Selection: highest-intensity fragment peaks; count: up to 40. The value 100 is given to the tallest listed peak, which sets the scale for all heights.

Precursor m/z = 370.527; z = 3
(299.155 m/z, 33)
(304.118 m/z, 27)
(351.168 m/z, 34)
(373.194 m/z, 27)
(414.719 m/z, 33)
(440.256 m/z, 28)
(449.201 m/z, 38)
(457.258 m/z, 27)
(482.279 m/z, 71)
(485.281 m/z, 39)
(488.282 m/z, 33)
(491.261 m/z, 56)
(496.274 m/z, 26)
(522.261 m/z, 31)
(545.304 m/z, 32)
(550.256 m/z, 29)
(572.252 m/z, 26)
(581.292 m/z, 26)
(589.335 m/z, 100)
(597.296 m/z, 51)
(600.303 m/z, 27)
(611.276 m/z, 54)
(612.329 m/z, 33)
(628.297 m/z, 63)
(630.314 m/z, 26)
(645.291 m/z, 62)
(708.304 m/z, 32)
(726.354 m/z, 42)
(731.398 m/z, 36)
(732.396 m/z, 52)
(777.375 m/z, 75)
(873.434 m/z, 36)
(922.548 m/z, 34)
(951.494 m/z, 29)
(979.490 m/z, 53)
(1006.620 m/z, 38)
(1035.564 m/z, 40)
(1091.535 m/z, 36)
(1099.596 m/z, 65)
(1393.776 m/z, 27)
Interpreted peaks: 482.279 -> y4, 597.296 -> y5 +D, 299.155 -> y5^2+, 726.354 -> y6 +E, 491.261 -> y8^2+ +RV, 628.297 -> b5, 611.276 -> b5-NH3, 600.303 -> a5
Assignment: QRVEDGHRL
Probability correct: 99%
Mods: none; Backbone bonds with an ion: 4 of 8; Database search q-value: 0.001; Organism: Homo sapiens

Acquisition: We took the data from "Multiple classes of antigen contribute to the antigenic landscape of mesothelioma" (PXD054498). Organism of origin: Homo sapiens. Conditions of this sample: material: pleural effusion cells; clinical group: epithelioid malignant pleural mesothelioma; extract: HLA class I peptides (W6/32 immunoprecipitation). Sample preparation did not include digestion with a protease. The data come from Bruker Daltonics timsTOF series.